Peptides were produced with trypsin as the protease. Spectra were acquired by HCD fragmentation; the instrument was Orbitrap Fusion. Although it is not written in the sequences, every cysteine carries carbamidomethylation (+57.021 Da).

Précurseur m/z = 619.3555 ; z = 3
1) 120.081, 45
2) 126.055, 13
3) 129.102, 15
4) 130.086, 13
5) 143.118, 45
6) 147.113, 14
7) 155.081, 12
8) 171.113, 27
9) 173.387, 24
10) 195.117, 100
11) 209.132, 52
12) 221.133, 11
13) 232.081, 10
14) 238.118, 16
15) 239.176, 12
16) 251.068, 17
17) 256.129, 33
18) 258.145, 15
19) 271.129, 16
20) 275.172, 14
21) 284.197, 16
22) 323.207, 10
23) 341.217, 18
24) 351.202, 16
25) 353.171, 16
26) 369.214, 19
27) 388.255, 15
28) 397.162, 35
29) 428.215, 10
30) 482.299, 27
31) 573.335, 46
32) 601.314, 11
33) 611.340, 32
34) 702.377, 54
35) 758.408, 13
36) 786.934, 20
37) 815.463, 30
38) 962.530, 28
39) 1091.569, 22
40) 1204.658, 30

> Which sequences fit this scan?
{"GIIPGTILEFLEGQLQK": "confident"}

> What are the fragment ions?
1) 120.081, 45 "imm. F"
2) 126.055, 13 "?"
3) 129.102, 15 "y1-H2O"
4) 130.086, 13 "y1-NH3"
5) 143.118, 45 "a2"
6) 147.113, 14 "y1"
7) 155.081, 12 "int(PG)"
8) 171.113, 27 "b2"
9) 173.387, 24 "?"
10) 195.117, 100 "?"
11) 209.132, 52 "?"
12) 221.133, 11 "?"
13) 232.081, 10 "?"
14) 238.118, 16 "int(PGT-H2O)"
15) 239.176, 12 "?"
16) 251.068, 17 "?"
17) 256.129, 33 "int(PGT)"
18) 258.145, 15 "y2-NH3"
19) 271.129, 16 "?"
20) 275.172, 14 "y2"
21) 284.197, 16 "b3"
22) 323.207, 10 "?"
23) 341.217, 18 "?"
24) 351.202, 16 "?"
25) 353.171, 16 "?"
26) 369.214, 19 "int(IPGT)"
27) 388.255, 15 "y3"
28) 397.162, 35 "?"
29) 428.215, 10 "int(LEGQ)"
30) 482.299, 27 "int(PGTIL)"
31) 573.335, 46 "y5"
32) 601.314, 11 "?"
33) 611.340, 32 "int(PGTILE)"
34) 702.377, 54 "y6"
35) 758.408, 13 "?"
36) 786.934, 20 "y14++"
37) 815.463, 30 "y7"
38) 962.530, 28 "y8"
39) 1091.569, 22 "y9"
40) 1204.658, 30 "y10"